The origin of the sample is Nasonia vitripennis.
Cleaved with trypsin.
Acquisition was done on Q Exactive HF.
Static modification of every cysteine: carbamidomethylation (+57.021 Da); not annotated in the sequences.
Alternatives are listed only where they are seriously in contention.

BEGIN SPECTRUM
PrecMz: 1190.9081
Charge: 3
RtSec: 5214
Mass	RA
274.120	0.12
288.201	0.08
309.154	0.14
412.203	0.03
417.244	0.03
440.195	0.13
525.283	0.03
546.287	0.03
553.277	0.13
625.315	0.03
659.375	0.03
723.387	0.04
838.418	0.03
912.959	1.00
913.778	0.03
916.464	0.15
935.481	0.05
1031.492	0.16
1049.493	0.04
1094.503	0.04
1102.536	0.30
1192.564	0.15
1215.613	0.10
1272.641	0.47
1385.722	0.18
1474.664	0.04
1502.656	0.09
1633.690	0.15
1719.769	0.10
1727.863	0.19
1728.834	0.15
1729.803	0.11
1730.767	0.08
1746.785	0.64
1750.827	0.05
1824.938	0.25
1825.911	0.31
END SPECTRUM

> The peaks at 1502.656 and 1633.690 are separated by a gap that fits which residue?
A residue mass of 131.040, that of methionine (M), matches the observed gap of 131.034.

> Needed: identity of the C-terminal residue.
R (arginine).

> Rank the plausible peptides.
LCYDLEDLANHGTMLPPNMIGLADEQIEELR [almost certain]

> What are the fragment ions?
288.201 is y2; 417.244 is y3; 546.287 is y4; 659.375 is y5; 916.464 is y7; 1031.492 is y8; 1102.536 is y9; 1215.613 is y10; 1272.641 is y11; 1385.722 is y12; 1727.863 is y15; 1824.938 is y16; 912.959 is y16^2; 274.120 is b2; 1502.656 is b13; 1633.690 is b14; 1746.785 is b15; 1474.664 is a13; 309.154 is int. PPN; 440.195 is int. PPNM; 553.277 is int. PPNMI

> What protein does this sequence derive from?
Cilia- and flagella-associated protein 298 (A0A7M7H4N6), residues 44 to 74.